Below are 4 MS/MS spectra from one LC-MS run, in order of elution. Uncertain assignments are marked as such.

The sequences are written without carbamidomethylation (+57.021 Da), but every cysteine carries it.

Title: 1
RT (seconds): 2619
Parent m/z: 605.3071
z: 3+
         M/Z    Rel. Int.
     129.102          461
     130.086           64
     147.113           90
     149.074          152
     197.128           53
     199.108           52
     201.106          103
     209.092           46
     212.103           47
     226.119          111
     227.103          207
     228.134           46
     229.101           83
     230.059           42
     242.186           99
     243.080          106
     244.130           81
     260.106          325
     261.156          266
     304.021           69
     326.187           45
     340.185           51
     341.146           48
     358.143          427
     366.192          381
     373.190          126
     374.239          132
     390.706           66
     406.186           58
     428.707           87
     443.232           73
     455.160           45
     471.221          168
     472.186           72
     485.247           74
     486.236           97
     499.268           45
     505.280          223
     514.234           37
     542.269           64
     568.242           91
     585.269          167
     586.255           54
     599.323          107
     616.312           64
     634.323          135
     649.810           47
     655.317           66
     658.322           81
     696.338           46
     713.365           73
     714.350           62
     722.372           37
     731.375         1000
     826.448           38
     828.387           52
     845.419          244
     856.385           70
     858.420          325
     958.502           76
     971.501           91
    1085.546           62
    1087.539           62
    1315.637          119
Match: MQLKPM(+15.99)E(-18.01)INPEMLNK
Estimated confidence: favoured
Annotated peaks:
129.102  y1-H2O
130.086  y1-NH3
147.113  y1
199.108  int PE-CO
209.092  int PE-H2O
212.103  int NP
227.103  int PE
228.134  int IN
242.186  int LK
243.080  b2-NH3
244.130  y2-NH3
260.106  b2
261.156  y2
341.146  int NPE
358.143  int PEM
366.192  y6++
373.190  b3
374.239  y3
428.707  b7++
472.186  int NPEM
485.247  b8++
505.280  y4
542.269  b9++
585.269  int PEMLN
616.312  y5-H2O
634.323  y5
655.317  b11++
713.365  y6-H2O
714.350  y6-NH3
731.375  y6
828.387  y7-NH3
845.419  y7
958.502  y8

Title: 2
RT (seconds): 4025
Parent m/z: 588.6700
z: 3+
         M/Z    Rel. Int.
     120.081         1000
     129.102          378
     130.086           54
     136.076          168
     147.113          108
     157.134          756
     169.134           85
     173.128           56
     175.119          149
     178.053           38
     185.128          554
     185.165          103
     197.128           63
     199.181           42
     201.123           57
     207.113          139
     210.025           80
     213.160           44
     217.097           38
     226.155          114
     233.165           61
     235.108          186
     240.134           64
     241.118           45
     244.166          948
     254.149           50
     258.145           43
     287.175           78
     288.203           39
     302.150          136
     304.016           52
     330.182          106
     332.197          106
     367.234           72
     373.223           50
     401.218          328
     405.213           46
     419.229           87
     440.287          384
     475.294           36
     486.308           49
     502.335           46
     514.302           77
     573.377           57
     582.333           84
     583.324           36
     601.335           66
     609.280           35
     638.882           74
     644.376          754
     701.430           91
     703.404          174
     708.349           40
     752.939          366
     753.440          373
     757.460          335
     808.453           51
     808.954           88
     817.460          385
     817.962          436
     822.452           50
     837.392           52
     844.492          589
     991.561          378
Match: KEVEVVEIIQATIIR with an aluminium ion in place of three protons (+23.958 Da); the site is not settled
Estimated confidence: uncertain
Annotated peaks:
175.119  y1
240.134  b2-H2O
241.118  b2-NH3
258.145  b2
288.203  y2
502.335  y4
573.377  y5
609.280  b5
701.430  y6
708.349  b6
837.392  b7

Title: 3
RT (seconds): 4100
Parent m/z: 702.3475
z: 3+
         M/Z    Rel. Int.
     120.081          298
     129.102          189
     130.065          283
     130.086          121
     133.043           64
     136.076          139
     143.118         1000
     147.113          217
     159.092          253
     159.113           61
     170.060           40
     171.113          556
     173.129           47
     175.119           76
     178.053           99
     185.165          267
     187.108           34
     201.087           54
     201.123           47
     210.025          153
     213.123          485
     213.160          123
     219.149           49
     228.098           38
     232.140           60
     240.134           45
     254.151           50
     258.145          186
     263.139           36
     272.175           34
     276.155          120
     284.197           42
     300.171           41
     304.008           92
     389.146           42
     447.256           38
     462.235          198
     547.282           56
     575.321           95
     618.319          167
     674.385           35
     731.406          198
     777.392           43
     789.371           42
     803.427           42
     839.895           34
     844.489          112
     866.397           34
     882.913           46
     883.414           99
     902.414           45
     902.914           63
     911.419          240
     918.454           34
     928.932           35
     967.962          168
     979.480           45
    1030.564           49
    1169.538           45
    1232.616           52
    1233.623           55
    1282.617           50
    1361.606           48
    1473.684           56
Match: AVIGSTYMLTQDEVLWEK plus a sodium ion in place of a proton (+21.982 Da), site not determined
Estimated confidence: probable
Species: Homo sapiens
Annotated peaks:
129.102  y1-H2O
130.086  y1-NH3
136.076  imm(Y)
143.118  a2
147.113  y1
159.092  imm(W)
171.113  b2
185.165  int VI-CO
213.160  int VI
258.145  y2-H2O
272.175  int LW-CO
276.155  y2
284.197  b3
300.171  int LW
462.235  y3
575.321  y4
674.385  y5
803.427  y6
882.913  y14++
902.414  y15-H2O++
902.914  y15-NH3++
911.419  y15++
967.962  y16++
1169.538  y9
1282.617  y10

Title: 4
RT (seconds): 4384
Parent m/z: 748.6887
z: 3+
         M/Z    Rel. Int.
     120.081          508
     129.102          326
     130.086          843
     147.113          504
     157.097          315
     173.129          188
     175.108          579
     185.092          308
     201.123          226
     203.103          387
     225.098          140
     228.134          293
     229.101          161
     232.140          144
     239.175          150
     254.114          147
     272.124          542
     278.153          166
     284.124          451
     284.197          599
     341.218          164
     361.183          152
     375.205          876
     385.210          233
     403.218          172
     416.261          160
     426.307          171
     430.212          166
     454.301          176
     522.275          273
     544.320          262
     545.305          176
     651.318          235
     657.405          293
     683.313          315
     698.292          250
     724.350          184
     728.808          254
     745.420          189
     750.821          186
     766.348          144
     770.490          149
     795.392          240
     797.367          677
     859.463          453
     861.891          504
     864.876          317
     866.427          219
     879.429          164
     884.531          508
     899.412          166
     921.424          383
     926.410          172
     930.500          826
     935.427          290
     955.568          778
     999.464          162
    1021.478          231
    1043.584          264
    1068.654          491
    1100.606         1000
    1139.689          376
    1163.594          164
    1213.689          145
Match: TTSLILDTPQAADLDEFPMK + a potassium ion in place of a proton (+37.956 Da) (site open)
Estimated confidence: probable
Species: Homo sapiens
Annotated peaks:
120.081  imm(F)
129.102  y1-H2O
130.086  y1-NH3
147.113  y1
175.108  a2
185.092  b2-H2O
203.103  b2
272.124  b3-H2O
278.153  y2
375.205  y3
385.210  b4-H2O
403.218  b4
522.275  y4
651.318  y5
750.821  y13++
766.348  y6
864.876  y15++
879.429  y7
921.424  y16++
1021.478  y18++

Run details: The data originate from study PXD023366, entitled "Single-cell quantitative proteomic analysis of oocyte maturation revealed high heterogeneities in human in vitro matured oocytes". Source species: Homo sapiens. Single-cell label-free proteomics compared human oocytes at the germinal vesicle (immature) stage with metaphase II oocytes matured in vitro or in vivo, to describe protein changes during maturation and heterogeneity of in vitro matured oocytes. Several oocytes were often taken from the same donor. Sample conditions: material: oocyte (single cell); time: metaphase II; treatment: in vitro maturation. Digestion protease: trypsin. Instrument = Q Exactive HF; fragmentation = HCD.